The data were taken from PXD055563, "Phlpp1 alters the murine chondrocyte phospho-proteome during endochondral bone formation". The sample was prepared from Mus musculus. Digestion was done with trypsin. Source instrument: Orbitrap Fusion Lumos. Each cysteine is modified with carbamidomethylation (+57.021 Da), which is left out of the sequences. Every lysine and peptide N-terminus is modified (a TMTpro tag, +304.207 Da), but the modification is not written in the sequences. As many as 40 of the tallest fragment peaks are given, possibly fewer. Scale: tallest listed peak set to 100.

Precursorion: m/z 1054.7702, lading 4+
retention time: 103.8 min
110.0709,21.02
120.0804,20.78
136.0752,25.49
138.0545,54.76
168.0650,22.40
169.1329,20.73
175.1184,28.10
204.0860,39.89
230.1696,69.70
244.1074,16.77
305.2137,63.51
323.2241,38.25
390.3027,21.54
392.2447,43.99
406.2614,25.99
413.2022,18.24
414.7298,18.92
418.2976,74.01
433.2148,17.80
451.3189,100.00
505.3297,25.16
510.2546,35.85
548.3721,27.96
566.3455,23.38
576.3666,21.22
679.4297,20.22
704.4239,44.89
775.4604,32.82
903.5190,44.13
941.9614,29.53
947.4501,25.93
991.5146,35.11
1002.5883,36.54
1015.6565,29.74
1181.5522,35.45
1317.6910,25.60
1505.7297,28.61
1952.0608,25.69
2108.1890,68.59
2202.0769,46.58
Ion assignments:
imm H: 110.0709
imm F: 120.0804
imm Y: 136.0752
y1: 175.1184
intact tag: 305.2137
b1: 392.2447
PSLD internal: 413.2022
y4: 433.2148
PPSLD internal: 510.2546
y9: 947.4501
b7: 991.5146
y11: 1181.5522
b10-NH3: 1317.6910
y14: 1505.7297
b19: 2202.0769
First choice: SPPNAGYLVMVSHGASAEEPPSLDPVQSFSQEAVNSGR
Match probability: 0.60
Close rivals: other (0.40)
Neutral mass: 4215.052 Da